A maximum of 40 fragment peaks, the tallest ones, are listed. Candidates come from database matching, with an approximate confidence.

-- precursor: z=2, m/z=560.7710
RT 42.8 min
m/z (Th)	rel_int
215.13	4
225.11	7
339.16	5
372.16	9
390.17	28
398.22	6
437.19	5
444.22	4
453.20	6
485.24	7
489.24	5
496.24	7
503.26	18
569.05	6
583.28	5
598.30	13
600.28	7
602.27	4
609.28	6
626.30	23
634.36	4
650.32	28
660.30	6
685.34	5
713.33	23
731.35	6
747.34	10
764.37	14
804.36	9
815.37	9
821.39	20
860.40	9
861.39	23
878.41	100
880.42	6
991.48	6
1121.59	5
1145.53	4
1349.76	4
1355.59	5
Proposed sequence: ELGGNFLHSF
P(correct): 99%
Modifications: none
Elemental formula: C52H73N13O15
Theoretical neutral mass: 1119.5349 Da
Cleavages seen: 7 of 9
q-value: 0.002
Source protein: Single-stranded DNA-binding protein 3 (SSBP3, Q9BWW4)
Precursor neutral mass: 1119.527 Da
Residues whose order the peaks leave open: H8-F10
Labelled peaks:
y3: 390.17
y4: 503.26
y5: 650.32
y6: 764.37
y7: 821.39
y8: 878.41
y9: 991.48
y9++: 496.24
b7: 731.35
y3-H2O: 372.16
y4-H2O: 485.24
y6-NH3: 747.34
y7-NH3: 804.36
y8-H2O: 860.40
y8-NH3: 861.39
b2-H2O: 225.11
b4-H2O: 339.16
b5-H2O: 453.20
b6-H2O: 600.28
b7-H2O: 713.33
a2: 215.13
int(FLH): 398.22

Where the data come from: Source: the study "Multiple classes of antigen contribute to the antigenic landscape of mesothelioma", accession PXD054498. The origin of the sample is Homo sapiens. No protease step here; the peptides were measured undigested. The measurements were made on Bruker Daltonics timsTOF series.